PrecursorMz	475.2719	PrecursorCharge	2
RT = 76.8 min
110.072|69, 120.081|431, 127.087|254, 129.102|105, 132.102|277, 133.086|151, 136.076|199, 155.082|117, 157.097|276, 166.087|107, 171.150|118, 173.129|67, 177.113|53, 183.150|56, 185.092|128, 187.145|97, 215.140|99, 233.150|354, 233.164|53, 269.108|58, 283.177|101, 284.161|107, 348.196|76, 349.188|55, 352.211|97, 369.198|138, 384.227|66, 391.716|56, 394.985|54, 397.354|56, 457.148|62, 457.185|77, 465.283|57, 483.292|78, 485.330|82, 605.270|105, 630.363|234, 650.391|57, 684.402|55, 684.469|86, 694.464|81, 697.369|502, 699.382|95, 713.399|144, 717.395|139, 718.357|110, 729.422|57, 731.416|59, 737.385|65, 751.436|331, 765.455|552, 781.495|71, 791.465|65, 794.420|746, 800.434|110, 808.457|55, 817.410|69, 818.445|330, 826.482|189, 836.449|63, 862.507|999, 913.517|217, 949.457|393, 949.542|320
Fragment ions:
m/z 120.081: immonium F
m/z 132.102: y_1
m/z 157.097: a_2
m/z 185.092: b_2
m/z 215.140: y_2-H2O
m/z 233.150: y_2
m/z 283.177: int(PGK)
m/z 465.283: b_5-H2O
m/z 483.292: b_5
m/z 630.363: b_6
m/z 699.382: b_7-H2O
m/z 717.395: b_7
m/z 765.455: y_7
m/z 800.434: b_8-H2O
m/z 818.445: b_8
m/z 862.507: y_8
m/z 949.542: precursor
Putative peptide: SPGKIFSTL [secure, 99%]
Modified residues: none
Theoretical neutral mass: 948.5280 Da
Precursor mass error: +1.3 ppm
Matched intensity: 43%
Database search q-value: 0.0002
From protein: Raftlin-2 (RFTN2, Q52LD8)
Observed mass: 948.529 Da
Order not fixed by the main ion series: G3-I5

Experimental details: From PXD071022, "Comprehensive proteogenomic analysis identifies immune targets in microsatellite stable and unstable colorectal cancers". Taxon: Homo sapiens. Recorded for this sample: material: primary tumor tissue (colon); clinical group: gastrointestinal stromal tumor; extract: HLA class I peptides (W6/32 immunoprecipitation). Proteolytic digestion was not part of the sample preparation. Source instrument: Orbitrap Ascend.